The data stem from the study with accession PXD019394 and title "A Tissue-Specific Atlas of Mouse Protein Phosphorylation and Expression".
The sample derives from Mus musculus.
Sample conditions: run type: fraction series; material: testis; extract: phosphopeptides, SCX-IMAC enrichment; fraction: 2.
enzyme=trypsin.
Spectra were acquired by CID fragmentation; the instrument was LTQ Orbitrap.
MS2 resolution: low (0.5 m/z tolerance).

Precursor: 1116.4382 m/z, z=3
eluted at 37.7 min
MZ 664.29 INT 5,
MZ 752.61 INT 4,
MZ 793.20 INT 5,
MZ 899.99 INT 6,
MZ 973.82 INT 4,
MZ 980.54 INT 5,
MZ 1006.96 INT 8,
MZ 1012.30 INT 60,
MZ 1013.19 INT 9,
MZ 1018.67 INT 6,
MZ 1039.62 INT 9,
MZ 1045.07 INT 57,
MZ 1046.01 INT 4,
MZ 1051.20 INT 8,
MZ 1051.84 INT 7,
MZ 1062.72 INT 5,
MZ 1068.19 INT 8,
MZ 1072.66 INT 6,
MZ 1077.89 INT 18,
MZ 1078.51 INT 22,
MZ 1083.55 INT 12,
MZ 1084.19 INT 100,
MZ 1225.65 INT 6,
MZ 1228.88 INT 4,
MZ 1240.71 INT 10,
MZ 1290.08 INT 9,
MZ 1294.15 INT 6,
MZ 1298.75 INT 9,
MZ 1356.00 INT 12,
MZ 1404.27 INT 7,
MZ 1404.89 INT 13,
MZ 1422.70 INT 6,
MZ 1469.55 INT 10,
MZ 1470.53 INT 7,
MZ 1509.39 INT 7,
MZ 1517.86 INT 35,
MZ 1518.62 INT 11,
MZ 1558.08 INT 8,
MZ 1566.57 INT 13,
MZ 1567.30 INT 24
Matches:
1. SQPQVLVEQSQSAS[Phospho]GRDS[Phospho]DT[Phospho]DVEEESSGR 0.20
2. SQPQVLVEQSQS[Phospho]ASGRDS[Phospho]DT[Phospho]DVEEESSGR 0.20
3. SQPQVLVEQSQS[Phospho]AS[Phospho]GRDS[Phospho]DTDVEEESSGR 0.10
4. SQPQVLVEQSQS[Phospho]AS[Phospho]GRDSDT[Phospho]DVEEESSGR 0.05
Same sequence; the site is what is uncertain.
Neutral mass: 3346.293 Da
What each peak is for the leading candidate: 664.29 y6 | 752.61 b7 | 899.99 y15²⁺ | 973.82 b18-H3PO4²⁺ | 1012.30 y27-H3PO4³⁺ or y26³⁺ | 1045.07 y27³⁺ | 1062.72 y18²⁺ | 1078.51 b10-H2O | 1084.19 precursor-H3PO4³⁺ | 1298.75 y22²⁺ | 1356.00 y24-H3PO4²⁺ | 1404.89 y24²⁺ or y25-H3PO4²⁺ | 1422.70 b25-H3PO4²⁺ | 1469.55 y26-H3PO4²⁺ | 1517.86 y27-H3PO4²⁺ or y26²⁺ | 1566.57 y27²⁺